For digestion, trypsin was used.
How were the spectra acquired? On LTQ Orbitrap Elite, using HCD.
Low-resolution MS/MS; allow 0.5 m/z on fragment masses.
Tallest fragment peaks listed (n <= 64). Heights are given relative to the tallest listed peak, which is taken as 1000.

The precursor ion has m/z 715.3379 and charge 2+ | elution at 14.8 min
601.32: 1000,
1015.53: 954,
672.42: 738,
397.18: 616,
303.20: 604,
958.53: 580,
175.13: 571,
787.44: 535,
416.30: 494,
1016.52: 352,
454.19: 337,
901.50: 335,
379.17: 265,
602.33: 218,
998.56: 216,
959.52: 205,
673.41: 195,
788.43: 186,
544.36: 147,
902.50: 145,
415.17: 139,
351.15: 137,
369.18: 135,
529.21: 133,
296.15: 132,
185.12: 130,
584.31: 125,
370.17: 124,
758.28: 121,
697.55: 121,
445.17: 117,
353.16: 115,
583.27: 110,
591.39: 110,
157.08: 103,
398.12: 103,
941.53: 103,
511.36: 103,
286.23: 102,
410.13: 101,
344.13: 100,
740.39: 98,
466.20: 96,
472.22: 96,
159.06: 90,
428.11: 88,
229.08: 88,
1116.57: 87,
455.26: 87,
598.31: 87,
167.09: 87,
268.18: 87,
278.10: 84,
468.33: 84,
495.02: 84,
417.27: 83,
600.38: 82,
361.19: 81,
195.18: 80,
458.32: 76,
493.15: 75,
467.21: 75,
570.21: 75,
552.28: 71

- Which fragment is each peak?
  y1 +R = 175.13; y2 +Q = 303.20; y3 +I = 416.30; y4 +Q = 544.36; y5 +G = 601.32; y6 +A = 672.42; y7 +D = 787.44; y8 +N = 901.50; y9 +G = 958.53; y10 +G = 1015.53; y11 +T = 1116.57; b4 = 415.17; b5 +G = 472.22; b6 +G = 529.21; b8 +ND = 758.28; y1-H2O = 157.08; y5-H2O = 583.27; y5-NH3 = 584.31; b2-H2O = 195.18; b3-H2O = 296.15; b4-H2O = 397.18; b5-H2O = 454.19; b8-H2O = 740.39; a2 = 185.12; a3 or y2-NH3 = 286.23; y3 iso1 = 417.27; y5 iso1 = 602.33; y6 iso1 = 673.41; y7 iso1 = 788.43; y8 iso1 = 902.50; y9 iso1 = 959.52; y10 iso1 = 1016.52

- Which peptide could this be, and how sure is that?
  #1 [Gln->pyro-Glu]-QTTTGGNDAGQIQR, very strong